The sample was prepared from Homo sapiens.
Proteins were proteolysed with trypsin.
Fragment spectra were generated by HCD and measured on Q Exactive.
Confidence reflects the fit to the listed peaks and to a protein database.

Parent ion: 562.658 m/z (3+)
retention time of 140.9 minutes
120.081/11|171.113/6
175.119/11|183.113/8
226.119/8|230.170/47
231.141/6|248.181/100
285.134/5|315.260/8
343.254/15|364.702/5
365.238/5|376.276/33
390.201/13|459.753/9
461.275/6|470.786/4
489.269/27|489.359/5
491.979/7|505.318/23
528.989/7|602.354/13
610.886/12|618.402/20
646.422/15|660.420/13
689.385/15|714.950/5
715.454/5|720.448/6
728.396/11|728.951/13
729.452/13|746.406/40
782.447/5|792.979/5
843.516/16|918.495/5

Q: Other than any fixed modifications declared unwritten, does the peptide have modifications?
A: Yes. To be listed: a TMT 6/10/11-plex tag on the N-terminus, carbamidomethylation on C1 and a TMT 6/10/11-plex tag on K11.

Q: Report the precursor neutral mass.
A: 1684.952 Da [(m/z − 1.00728) × 3].

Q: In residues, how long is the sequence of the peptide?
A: 11 residues in total.

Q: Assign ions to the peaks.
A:
m/z 376.276: y(1)
m/z 505.318: y(2)
m/z 618.402: y(3)
m/z 843.516: y(5)
m/z 470.786: y(6)^2
m/z 390.201: b(1)
m/z 489.269: b(2)
m/z 602.354: b(3)
m/z 689.385: b(4)
m/z 746.406: b(5)
m/z 728.396: b(5)-H2O
m/z 461.275: a(2)
m/z 230.170: tag ion

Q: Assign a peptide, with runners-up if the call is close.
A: (tmt)-C(cam)VLSGPPQLEK(tmt) - 0.99

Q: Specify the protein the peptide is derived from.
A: Zinc phosphodiesterase ELAC protein 2 (ELAC2, Q9BQ52), residues 136 to 146.

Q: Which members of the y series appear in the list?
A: y1, y2, y3, y5 and y6.